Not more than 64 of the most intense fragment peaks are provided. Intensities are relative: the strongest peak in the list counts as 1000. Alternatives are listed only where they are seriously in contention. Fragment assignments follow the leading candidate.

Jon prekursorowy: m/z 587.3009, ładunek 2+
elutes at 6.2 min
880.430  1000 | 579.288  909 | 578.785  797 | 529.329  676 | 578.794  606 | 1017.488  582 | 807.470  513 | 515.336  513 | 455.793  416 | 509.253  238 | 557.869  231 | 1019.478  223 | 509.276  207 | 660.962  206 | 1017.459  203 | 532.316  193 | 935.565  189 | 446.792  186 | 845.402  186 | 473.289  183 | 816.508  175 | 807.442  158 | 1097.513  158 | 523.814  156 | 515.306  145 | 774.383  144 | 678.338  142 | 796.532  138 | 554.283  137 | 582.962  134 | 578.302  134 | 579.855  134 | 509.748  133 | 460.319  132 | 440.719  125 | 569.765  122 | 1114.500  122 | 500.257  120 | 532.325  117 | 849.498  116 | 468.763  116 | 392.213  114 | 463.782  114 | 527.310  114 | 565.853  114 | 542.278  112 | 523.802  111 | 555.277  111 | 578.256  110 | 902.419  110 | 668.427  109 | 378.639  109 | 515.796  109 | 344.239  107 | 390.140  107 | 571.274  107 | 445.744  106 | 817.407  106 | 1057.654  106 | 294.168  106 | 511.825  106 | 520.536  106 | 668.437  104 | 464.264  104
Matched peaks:
mz,ion
880.430,y8
440.719,y8++
1017.488,y9
509.253,y9++
294.168,b2
554.283,b4
774.383,b6
845.402,b7
902.419,b8
817.407,a7
578.302,p-H2O++
578.785,p-NH3++
579.288,p-NH3++ isotope
Top hit: RHPYGYAGPR
How sure: near certain, 99%
Next best: n/a
Modified residues: none
Molecular formula: C53H76N18O13
Theoretical neutral mass: 1172.5839 Da
Error: +2.8 ppm
Share of listed intensity explained: 34%
Cleavages seen: 6 of 9
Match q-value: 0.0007
Protein's organism: Mus musculus
Stretches of unproven order: P3-Y4, G5-Y6, P9-R10

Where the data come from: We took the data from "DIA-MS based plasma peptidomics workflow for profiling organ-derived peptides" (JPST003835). The biological material was derived from Mus musculus. Conditions of this sample: material: liver; extract: endogenous peptide extract. Keep in mind that nobody digested this sample with a protease before measuring it. MS instrument: timsTOF HT.